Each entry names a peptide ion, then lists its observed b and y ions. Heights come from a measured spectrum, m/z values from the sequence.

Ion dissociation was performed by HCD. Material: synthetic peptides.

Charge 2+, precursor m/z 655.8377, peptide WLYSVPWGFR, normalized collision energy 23
300.1707 529 b2+
379.2088 30 y3+
463.2340 140 b3+
506.2560 50 y8++
550.2660 50 b4+
565.2881 10 y4+
649.3344 110 b5+
662.3409 949 y5+
761.4093 110 y6+
848.4413 340 y7+
1011.5047 999 y8+
1124.5887 80 y9+

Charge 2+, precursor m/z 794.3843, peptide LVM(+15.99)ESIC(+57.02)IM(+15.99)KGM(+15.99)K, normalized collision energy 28
147.1128 70 y1+
213.1598 250 b2+
351.1697 210 y3+
360.1952 340 b3+
489.2378 110 b4+
576.2698 190 b5+
626.3000 220 y5+
688.3080 999 y11++
737.8423 200 y12++
899.4147 490 y7+
1012.4988 220 y8+
1099.5309 360 y9+
1228.5735 260 y10+

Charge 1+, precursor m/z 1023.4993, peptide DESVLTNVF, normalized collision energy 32
166.0863 64 y1+
245.0768 659 b2+
265.1547 255 y2+
332.1089 999 b3+
431.1772 638 b4+
480.2453 149 y4+
544.2613 383 b5+
645.3090 191 b6+
858.4203 404 b8+

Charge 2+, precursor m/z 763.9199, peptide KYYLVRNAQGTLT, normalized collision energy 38
120.0655 428 y1+
233.1496 428 y2+
292.1656 381 b2+
412.2449 95 b6++
455.2289 285 b3+
504.7849 95 b8++
568.3130 190 b4+
568.8142 143 b9++
597.3250 143 b10++
647.8488 143 b11++
667.3813 95 b5+
823.4825 333 b6+
860.4584 381 y8+
937.5254 190 b7+
959.5269 809 y9+
1008.5625 285 b8+
1072.6110 571 y10+
1136.6211 238 b9+
1193.6426 238 b10+
1235.6743 999 y11+
1294.6902 143 b11+
1398.7375 333 y12+

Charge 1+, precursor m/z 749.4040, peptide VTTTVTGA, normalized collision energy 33
201.1234 999 b2+
248.1241 413 y3+
302.1711 326 b3+
403.2187 586 b4+
502.2871 195 b5+

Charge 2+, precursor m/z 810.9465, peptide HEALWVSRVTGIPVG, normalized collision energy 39
175.1077 130 y2+
267.1088 999 b2+
272.1605 490 y3+
338.1459 320 b3+
451.2299 220 b4+
637.3093 150 b5+
736.3777 110 b6+
885.5153 110 y9+
984.5837 310 y10+
1170.6630 340 y11+
1236.6484 280 b11+
1283.7471 260 y12+
1354.7842 519 y13+
1483.8268 170 y14+

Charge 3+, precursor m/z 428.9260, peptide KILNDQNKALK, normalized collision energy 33
147.1128 999 y1+
242.1863 143 b2+
260.1969 285 y2+
331.2340 321 y3+
355.2704 71 b3+
408.7323 71 y7++
459.3289 143 y4+
465.7538 250 y8++
513.2905 143 b9++
522.2958 285 y9++
573.3719 178 y5+
578.8379 143 y10++
584.3402 214 b5+
701.4304 107 y6+
816.4574 214 y7+
930.5003 321 y8+

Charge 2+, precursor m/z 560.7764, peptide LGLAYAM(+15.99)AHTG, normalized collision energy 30
171.1128 390 b2+
177.0870 30 y2+
284.1969 659 b3+
314.1459 160 y3+
355.2340 150 b4+
383.6631 150 y7++
385.1830 110 y4+
419.1816 60 y8++
475.7237 160 y9++
532.2184 150 y5+
603.2555 649 y6+
766.3188 999 y7+
837.3560 849 y8+
950.4400 120 y9+
1007.4615 280 y10+

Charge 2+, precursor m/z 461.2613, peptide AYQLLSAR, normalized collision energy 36
175.1190 370 y1+
223.6397 30 y4++
235.1077 230 b2+
246.1561 110 y2+
333.1881 549 y3+
363.1663 140 b3+
446.2722 849 y4+
476.2504 10 b4+
559.3562 999 y5+
687.4148 839 y6+
850.4781 30 y7+

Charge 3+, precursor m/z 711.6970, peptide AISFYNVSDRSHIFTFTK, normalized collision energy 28
147.1128 30 y1+
185.1284 130 b2+
248.1605 30 y2+
272.1605 40 b3+
395.2289 30 y3+
496.2766 30 y4+
568.8142 20 y9++
626.3276 10 y10++
643.3450 50 y5+
669.8437 40 y11++
689.3309 20 b12++
719.3779 40 y12++
756.4291 20 y6+
776.3994 140 y13++
857.9310 270 y14++
931.4652 170 y15++
974.9813 999 y16++
1031.5233 20 y17++
1136.6211 20 y9+
1338.6801 10 y11+

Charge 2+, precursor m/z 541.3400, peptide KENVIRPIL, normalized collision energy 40
132.1019 91 y1+
245.1860 36 y2+
258.1448 164 b2+
342.2387 291 y3+
370.7243 36 b6++
372.1878 55 b3+
419.2507 36 b7++
471.2562 73 b4+
475.7927 18 b8++
498.3398 291 y4+
584.3402 55 b5+
611.4239 491 y5+
710.4923 273 y6+
740.4413 36 b6+
824.5353 999 y7+
953.5778 890 y8+

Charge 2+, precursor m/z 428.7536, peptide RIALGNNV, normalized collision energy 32
118.0863 160 y1+
227.6604 10 b4++
232.1292 90 y2+
256.1712 30 b5++
270.1924 120 b2+
313.1927 30 b6++
341.2296 899 b3+
370.2141 30 b7++
454.3136 999 b4+
511.3351 589 b5+
625.3780 799 b6+
739.4210 330 b7+

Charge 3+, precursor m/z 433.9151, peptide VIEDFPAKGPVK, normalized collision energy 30
147.1128 210 y1+
213.1598 150 b2+
246.1812 20 y2+
343.2340 50 y3+
348.7238 460 y7++
400.2554 270 y4+
422.2580 330 y8++
457.2293 20 b4+
479.7715 80 y9++
528.3504 130 y5+
544.2928 270 y10++
599.3875 180 y6+
600.8348 150 y11++
696.4403 999 y7+
843.5087 160 y8+
958.5356 190 y9+
1087.5782 60 y10+

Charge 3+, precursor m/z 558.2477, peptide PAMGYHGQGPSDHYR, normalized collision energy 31
169.0972 450 b2+
175.1190 190 y1+
300.1376 20 b3+
329.1443 120 b6++
338.1823 60 y2+
357.6550 80 b7++
387.6801 70 y6++
416.1908 80 y7++
421.6843 70 b8++
450.1951 40 b9++
475.2412 370 y3+
480.2201 160 y8++
508.7309 100 y9++
520.2224 40 b5+
577.2603 420 y10++
590.2681 40 y4+
599.7509 30 b12++
657.2814 70 b6+
658.7920 80 y11++
668.2804 20 b13++
677.3002 40 y5+
687.3027 420 y12++
714.3028 30 b7+
752.8229 999 y13++
774.3529 190 y6+
788.3415 929 y14++
831.3744 380 y7+
959.4330 80 y8+
1016.4544 330 y9+
1153.5133 30 y10+